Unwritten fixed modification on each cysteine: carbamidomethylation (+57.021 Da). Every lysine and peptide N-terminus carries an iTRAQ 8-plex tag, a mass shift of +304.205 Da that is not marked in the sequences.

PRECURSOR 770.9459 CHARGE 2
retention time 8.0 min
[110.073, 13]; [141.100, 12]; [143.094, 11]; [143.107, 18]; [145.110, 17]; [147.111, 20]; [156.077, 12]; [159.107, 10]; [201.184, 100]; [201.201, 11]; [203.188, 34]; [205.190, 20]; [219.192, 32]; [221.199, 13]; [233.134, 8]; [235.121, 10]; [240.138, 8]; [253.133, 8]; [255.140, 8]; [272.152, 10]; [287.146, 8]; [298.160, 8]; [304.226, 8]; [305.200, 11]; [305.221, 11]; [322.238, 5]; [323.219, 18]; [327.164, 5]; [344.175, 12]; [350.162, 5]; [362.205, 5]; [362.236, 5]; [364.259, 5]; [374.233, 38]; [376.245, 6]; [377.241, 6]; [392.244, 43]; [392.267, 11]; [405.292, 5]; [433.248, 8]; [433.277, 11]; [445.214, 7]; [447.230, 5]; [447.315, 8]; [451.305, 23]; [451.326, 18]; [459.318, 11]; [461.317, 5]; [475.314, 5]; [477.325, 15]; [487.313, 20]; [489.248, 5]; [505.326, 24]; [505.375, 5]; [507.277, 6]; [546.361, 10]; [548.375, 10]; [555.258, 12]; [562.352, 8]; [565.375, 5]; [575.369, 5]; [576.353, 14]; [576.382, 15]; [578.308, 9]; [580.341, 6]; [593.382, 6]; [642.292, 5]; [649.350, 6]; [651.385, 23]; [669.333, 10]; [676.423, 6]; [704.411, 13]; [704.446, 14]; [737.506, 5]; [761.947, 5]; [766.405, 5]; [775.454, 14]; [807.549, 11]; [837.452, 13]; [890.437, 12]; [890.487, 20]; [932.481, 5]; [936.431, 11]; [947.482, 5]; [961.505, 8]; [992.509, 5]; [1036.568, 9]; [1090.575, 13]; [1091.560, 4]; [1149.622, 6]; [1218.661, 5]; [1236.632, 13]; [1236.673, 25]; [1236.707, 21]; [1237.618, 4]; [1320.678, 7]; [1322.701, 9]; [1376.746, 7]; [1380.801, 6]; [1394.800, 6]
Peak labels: 392.244 = b1+ | 451.326 = y1+ | 477.325 = a2+ | 487.313 = b2-H2O+ | 505.326 = b2+ | 548.375 = a3+ | 562.352 = y2-H2O+ | 576.353 = b3+ | 651.385 = y3+ | 676.423 = a4+ | 704.411 = b4+ | 761.947 = parent-H2O++ | 775.454 = b5+ | 837.452 = y5+ | 890.487 = b6+ | 961.505 = b7+ | 1036.568 = y7+ | 1090.575 = b8+ | 1149.622 = y8+
Sequence: SLAQADAEK
How sure: 0.99
Modifications: only the fixed ones; Chemical formula: C52[13C]14H113N17[15N]2O22; Calculated mass: 1539.8718 Da; Precursor mass error: +3.5 ppm; Bonds covered: 8 of 8; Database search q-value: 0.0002; Source protein: Plectin (Plec, P30427); Residues: 1796-1804; Organism: Rattus norvegicus; Residues the ladder does not order: none

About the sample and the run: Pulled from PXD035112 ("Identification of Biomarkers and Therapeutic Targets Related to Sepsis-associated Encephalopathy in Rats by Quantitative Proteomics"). The sample was prepared from Rattus norvegicus. Protease used: trypsin. The mass spectrometer was TripleTOF 5600.